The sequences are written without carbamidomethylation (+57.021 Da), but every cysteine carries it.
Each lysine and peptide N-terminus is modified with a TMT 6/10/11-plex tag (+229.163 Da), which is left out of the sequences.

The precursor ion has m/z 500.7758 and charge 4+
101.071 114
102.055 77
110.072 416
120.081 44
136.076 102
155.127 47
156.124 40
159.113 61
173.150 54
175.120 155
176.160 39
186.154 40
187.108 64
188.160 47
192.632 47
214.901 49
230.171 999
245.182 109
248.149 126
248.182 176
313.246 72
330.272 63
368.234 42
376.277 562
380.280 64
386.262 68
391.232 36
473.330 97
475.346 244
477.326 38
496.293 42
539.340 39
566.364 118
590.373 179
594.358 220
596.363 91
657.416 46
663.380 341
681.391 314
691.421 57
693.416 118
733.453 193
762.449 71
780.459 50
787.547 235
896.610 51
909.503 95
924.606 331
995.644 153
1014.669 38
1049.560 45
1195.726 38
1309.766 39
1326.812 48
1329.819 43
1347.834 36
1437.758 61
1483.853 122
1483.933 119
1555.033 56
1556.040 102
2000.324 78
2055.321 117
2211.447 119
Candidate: HQVSVEGTNQTDVK, 0.99
Modified residues: only the fixed ones
Theoretical neutral mass: 1999.0740 Da
Bond coverage: 9 of 13
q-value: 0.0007
Precursor neutral mass: 1999.074 Da
Stretches of unproven order: H1-Q2, G7-Q10
Peak assignments: 376.277 -> y1; 475.346 -> y2; 590.373 -> y3; 691.421 -> y4; 248.149 -> b2++; 594.358 -> b3; 681.391 -> b4; 780.459 -> b5; 909.503 -> b6; 663.380 -> b4-H2O; 762.449 -> b5-H2O; 1049.560 -> b8-H2O; 566.364 -> a3; 101.071 -> immonium Q; 102.055 -> immonium E; 110.072 -> immonium H; 230.171 -> whole tag

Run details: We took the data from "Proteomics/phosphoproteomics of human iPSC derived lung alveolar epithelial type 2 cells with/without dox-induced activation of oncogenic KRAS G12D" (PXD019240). Species: Homo sapiens. Sample details: strain: iPSC line with NKX2-1 GFP and SFTPC tdTomato reporters; material: iPSC-derived alveolar epithelial type 2 cells; genotype: doxycycline-inducible KRAS G12D in AAVS1; extract: whole proteome; tmt mix: doxycycline vs vehicle. Digestion enzyme: trypsin. The peptides were measured on Q Exactive HF-X. Peaks come from MaxQuant's processed lists, in which most multiply charged fragments are given as 1+.